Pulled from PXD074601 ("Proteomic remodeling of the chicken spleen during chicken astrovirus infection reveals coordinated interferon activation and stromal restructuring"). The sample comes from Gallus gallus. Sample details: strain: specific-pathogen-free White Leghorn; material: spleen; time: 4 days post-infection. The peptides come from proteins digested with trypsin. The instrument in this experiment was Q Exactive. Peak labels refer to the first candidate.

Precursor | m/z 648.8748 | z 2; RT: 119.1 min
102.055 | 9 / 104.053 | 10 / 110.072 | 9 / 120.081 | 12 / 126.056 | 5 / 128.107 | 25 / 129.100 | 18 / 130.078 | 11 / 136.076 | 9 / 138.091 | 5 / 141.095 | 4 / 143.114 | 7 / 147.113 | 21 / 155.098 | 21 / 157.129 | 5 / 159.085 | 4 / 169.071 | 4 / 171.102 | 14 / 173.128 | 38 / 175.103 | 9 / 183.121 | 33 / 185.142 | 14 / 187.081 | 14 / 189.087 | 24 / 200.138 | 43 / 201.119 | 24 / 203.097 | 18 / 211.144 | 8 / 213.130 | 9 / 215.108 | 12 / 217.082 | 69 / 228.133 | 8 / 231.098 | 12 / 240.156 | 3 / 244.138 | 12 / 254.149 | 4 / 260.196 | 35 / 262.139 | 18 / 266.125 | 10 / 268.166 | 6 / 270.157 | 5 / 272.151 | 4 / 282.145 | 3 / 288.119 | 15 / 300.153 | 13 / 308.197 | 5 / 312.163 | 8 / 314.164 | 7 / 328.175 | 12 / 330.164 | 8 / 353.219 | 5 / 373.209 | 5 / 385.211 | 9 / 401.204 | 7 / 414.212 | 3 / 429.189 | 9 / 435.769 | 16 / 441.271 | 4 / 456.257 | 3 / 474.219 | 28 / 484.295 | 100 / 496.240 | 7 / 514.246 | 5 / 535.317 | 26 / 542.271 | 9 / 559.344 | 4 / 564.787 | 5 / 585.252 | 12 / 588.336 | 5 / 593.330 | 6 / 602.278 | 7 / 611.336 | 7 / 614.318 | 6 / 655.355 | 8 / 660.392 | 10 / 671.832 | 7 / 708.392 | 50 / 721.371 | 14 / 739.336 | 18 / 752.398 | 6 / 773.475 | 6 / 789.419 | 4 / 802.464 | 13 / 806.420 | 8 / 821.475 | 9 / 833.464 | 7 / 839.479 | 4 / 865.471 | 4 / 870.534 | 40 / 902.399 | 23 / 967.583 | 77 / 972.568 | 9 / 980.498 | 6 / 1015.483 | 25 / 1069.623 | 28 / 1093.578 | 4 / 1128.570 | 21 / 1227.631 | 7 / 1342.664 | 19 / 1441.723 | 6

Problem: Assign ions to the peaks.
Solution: y1 (147.113), y2 (260.196), y5 (559.344), y6 (660.392), y7 (773.475), y8 (870.534), y8^2 (435.769), y9 (967.583), y9^2 (484.295), b2 (217.082), b3 (330.164), a2 (189.087), int. LAD (300.153), int. LPP (308.197), int. TLAD (401.204), int. PLTLAD (611.336), immonium E (102.055)

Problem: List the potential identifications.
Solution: SELPPLTLADIK
Confidence in the match: 99%
Alternative assignments: none found

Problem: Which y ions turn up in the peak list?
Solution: y1, y2, y5, y6, y7, y8 and y9.